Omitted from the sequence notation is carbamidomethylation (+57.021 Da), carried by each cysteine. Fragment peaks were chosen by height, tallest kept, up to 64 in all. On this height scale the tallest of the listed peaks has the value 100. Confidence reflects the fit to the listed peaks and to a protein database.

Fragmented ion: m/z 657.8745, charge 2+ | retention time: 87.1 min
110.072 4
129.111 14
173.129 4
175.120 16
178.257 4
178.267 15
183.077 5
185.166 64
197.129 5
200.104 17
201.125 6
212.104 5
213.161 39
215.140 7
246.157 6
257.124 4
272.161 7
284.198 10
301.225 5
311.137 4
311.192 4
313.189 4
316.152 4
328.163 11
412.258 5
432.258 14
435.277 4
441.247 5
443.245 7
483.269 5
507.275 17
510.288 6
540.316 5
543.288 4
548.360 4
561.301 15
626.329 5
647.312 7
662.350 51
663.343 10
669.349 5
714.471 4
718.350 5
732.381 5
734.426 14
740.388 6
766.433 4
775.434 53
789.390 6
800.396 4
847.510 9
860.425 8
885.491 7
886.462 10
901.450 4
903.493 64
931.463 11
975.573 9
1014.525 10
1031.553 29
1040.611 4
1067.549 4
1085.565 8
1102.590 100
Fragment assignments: 175.120 y1+ +R; 246.157 y2+ +A; 432.258 y4+ +SV; 561.301 y5+ +E; 662.350 y6+ +T; 775.434 y7+ +L; 903.493 y8+ +Q; 1031.553 y9+ +Q; 1102.590 y10+ +A; 213.161 b2+ +VI; 284.198 b3+ +A; 412.258 b4+ +Q; 540.316 b5+ +Q; 543.288 y5-H2O+; 885.491 y8-H2O+; 886.462 y8-NH3+; 443.245 y8-H2O++; 1014.525 y9-NH3+; 507.275 y9-H2O++; 1085.565 y10-NH3+; 185.166 a2+; 197.129 internal LT-H2O; 200.104 internal AQ; 215.140 internal LT; 257.124 internal QQ; 313.189 internal IAQ; 316.152 internal ESV; 328.163 internal AQQ; 441.247 internal IAQQ
Candidate: VIAQQLTESVAR, probability 0.99
Chemical formula: C56H99N17O19; Precursor error: +3.1 ppm; Share of listed intensity explained: 73%; Protein's organism: Rhizobium etli; Neutral mass: 1313.734 Da; Order not shown by the fragments: V1-I2, S9-V10

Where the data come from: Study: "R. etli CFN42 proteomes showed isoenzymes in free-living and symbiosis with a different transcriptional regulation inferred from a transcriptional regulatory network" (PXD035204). Species: Rhizobium etli CFN 42. Sample conditions: strain: CFN42; material: bacteroids from root nodules; setting: symbiosis with Phaseolus vulgaris; time: 18 days post-inoculation. Peptides were generated by digestion with trypsin. Setup: LTQ, HCD.